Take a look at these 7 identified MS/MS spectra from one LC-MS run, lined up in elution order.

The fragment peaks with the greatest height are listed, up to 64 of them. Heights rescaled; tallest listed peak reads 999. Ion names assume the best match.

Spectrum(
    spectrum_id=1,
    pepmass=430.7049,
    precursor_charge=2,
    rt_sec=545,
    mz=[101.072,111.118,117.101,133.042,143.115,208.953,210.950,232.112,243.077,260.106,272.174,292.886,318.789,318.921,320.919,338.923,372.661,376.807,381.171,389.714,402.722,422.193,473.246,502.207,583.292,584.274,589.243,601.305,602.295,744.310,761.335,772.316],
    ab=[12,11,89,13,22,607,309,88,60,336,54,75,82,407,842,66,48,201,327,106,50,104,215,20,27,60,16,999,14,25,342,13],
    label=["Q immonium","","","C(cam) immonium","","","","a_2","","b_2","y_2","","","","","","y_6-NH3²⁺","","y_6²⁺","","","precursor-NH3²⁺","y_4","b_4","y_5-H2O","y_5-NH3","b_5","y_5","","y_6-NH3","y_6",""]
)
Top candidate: VC(+57.02)QNSPR
Chance of being right: 0.99
Not ruled out: nothing close
Precursor mass error: -2.1 ppm
Backbone bonds with an ion: 5 of 6

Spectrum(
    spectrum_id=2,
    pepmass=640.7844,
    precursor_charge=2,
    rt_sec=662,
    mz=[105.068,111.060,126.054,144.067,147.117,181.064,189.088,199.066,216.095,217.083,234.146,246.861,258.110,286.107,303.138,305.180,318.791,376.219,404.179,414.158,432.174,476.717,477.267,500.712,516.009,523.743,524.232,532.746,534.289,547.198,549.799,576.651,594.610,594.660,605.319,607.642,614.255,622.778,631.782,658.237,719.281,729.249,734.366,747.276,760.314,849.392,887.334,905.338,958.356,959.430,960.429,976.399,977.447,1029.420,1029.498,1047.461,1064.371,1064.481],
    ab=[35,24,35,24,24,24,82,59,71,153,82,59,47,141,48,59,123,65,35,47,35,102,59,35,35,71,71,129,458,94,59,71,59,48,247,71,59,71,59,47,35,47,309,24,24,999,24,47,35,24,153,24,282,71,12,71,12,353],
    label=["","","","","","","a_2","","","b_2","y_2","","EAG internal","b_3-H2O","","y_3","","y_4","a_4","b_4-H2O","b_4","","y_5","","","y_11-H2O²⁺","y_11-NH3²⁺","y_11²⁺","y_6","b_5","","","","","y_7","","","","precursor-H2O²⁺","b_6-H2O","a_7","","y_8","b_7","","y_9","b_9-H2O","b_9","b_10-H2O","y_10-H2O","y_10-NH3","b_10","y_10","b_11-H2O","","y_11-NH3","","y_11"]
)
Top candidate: DTSQDEAGTAASK
Chance of being right: 0.99
Not ruled out: nothing close
Precursor mass error: +1.1 ppm
Backbone bonds with an ion: 10 of 12
Species: Actinidia chinensis

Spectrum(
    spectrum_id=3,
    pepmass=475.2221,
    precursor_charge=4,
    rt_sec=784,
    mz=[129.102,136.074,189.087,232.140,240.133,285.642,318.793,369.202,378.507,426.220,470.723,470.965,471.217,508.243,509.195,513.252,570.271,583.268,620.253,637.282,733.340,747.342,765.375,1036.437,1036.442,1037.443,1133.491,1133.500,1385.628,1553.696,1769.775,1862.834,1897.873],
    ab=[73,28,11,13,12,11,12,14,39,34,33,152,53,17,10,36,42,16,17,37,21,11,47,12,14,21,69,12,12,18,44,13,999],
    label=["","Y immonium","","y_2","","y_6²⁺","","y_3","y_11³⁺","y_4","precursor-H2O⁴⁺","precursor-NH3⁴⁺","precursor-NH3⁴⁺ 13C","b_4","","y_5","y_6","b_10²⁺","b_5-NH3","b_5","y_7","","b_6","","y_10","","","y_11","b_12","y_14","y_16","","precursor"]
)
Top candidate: KSEYEKPSSEYGSGHGR
Chance of being right: 0.99
Not ruled out: nothing close
Precursor mass error: -0.5 ppm
Backbone bonds with an ion: 12 of 16
Species: Actinidia chinensis

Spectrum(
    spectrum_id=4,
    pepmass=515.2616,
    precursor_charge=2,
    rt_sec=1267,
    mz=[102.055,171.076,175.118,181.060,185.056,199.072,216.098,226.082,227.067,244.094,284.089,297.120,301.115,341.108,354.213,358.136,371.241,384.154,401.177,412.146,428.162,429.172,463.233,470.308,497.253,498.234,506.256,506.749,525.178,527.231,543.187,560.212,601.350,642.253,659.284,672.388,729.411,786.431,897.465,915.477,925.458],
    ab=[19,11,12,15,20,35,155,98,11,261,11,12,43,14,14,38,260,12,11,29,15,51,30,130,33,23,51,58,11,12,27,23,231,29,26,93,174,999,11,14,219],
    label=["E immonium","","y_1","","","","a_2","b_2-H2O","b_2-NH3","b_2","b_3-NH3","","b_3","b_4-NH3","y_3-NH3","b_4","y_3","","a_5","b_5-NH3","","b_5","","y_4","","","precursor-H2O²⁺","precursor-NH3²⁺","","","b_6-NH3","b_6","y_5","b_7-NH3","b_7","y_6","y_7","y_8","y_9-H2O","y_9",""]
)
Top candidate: NEGGAMVPVR
Chance of being right: 0.99
Not ruled out: nothing close
Precursor mass error: +1.3 ppm
Backbone bonds with an ion: 8 of 9

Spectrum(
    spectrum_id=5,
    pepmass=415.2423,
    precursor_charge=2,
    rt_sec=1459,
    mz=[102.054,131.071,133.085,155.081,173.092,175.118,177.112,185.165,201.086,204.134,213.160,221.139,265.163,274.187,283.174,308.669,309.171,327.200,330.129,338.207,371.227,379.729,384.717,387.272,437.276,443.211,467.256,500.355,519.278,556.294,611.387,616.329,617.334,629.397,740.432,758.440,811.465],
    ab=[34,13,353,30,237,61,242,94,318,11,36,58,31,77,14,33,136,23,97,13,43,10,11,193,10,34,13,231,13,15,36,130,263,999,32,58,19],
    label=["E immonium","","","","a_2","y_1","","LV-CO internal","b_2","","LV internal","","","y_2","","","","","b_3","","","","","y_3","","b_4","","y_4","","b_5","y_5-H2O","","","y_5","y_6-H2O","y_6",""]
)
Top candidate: AEELLVR
Chance of being right: 0.99
Not ruled out: nothing close
Precursor mass error: -0.6 ppm
Backbone bonds with an ion: 6 of 6
Species: Actinidia chinensis

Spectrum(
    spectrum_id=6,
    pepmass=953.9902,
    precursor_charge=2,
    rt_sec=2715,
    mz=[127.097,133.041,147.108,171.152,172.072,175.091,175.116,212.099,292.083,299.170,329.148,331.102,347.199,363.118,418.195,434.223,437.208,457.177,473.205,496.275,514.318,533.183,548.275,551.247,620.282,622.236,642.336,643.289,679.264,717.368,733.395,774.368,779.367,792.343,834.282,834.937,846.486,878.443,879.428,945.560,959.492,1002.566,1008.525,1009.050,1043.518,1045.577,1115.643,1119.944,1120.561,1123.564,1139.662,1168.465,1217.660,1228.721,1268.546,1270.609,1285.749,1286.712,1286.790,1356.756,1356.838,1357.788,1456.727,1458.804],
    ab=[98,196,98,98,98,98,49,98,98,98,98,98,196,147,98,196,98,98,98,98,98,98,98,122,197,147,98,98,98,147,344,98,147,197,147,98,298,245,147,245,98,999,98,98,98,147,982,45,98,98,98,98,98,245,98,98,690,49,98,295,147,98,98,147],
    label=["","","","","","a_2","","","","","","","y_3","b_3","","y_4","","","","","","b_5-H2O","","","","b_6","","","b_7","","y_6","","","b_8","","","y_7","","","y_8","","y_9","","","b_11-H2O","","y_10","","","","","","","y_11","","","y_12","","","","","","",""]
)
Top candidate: AMC(+57.02)STAGLLGVLLWSAEK
Chance of being right: 0.90
Not ruled out: nothing close
Precursor mass error: -1.8 ppm
Backbone bonds with an ion: 10 of 17
Species: Actinidia chinensis

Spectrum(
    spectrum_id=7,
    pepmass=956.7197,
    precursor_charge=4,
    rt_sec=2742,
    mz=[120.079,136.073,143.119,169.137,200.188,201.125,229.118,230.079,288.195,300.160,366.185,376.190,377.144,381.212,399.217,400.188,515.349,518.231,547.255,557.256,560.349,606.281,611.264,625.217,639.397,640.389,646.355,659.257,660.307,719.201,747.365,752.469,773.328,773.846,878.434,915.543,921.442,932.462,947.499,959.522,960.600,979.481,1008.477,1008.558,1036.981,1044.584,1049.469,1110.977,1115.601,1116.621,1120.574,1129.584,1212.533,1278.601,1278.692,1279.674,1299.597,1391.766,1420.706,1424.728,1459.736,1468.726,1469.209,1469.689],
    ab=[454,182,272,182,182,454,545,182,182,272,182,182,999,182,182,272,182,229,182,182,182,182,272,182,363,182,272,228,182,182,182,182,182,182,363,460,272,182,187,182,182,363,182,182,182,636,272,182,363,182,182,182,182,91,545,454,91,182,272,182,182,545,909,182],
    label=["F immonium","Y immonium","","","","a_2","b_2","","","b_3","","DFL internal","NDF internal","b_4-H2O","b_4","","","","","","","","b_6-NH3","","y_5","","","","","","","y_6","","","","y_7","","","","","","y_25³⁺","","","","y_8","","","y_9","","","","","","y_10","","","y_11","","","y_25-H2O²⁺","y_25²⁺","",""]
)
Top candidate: EVAVNDFLPSTNAHEAIQYSMDLYAEYILHTLR
Chance of being right: 0.90
Not ruled out: nothing close
Precursor mass error: -1.7 ppm
Backbone bonds with an ion: 11 of 32
Species: Actinidia chinensis

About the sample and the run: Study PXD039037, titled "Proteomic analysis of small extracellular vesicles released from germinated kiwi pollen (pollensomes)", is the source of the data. The material is from Actinidia chinensis. Extracellular vesicles (pollensomes) were isolated from the medium of kiwi pollen germinated in vitro and profiled by proteomics. The aim was to characterise the vesicle proteome and its markers such as ALIX homolog. Experimental condition: material: extracellular vesicles from pollen; treatment: germinated pollen; medium: germination medium (10% sucrose, boric acid, calcium nitrate). Digested with trypsin. Spectra were acquired on TripleTOF 6600.